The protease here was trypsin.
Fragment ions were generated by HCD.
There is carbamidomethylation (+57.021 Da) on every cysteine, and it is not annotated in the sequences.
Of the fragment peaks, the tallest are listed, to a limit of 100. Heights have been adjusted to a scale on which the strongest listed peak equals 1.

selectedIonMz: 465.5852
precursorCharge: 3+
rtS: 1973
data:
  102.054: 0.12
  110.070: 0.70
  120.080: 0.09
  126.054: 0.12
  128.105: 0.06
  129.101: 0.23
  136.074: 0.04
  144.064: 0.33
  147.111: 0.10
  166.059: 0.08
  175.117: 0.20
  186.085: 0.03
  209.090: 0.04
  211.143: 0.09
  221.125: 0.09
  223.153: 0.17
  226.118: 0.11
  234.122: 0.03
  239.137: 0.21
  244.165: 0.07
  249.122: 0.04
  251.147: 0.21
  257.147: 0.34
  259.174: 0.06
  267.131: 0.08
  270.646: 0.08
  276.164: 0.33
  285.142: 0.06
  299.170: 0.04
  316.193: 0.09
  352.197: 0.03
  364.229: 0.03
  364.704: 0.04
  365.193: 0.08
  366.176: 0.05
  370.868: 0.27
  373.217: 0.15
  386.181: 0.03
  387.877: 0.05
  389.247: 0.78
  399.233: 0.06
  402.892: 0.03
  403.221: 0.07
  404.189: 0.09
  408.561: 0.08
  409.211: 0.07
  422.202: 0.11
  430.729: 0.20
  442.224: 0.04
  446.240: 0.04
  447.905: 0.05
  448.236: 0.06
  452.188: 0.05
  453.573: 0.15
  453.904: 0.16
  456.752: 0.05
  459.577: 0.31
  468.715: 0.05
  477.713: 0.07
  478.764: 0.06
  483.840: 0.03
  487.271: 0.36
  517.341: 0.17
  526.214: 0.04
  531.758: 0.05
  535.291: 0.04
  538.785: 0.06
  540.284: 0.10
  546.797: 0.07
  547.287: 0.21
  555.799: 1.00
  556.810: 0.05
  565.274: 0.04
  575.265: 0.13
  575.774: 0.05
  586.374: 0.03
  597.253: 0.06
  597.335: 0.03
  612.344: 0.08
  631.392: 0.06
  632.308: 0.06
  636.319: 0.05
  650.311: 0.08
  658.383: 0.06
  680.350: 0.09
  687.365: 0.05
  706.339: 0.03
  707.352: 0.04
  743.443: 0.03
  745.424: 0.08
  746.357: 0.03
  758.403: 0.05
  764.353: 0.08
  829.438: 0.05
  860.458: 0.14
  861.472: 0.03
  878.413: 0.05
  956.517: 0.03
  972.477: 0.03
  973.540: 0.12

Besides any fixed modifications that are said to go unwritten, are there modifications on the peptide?
Yes. Reportable: acetylation on the N-terminus.

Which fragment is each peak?
102.054: Imm-E
110.070: Imm-H
144.064: a1
175.117: y1
223.153: LH-CO internal
251.147: LH internal
257.147: a2
259.174: y4++
267.131: b2-H2O
276.164: y2
285.142: b2
316.193: y5++
364.229: LHL internal
364.704: y6-NH3++
366.176: HLD internal
370.868: y9+++
373.217: y6++
389.247: y3
404.189: b3-H2O
408.561: y10+++
422.202: b3
430.729: y7++
459.577: precursor-H2O+++
478.764: y8-NH3++
487.271: y8++
517.341: y4
535.291: b4
546.797: y9-H2O++
547.287: y9-NH3++
555.799: y9++
612.344: y10++
631.392: y5
632.308: b5-H2O
650.311: b5
745.424: y6
764.353: b6
860.458: y7
956.517: y8-NH3
973.540: y8

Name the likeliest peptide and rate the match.
(+42.01)-ELHLDNNKLTR
Probability: 0.99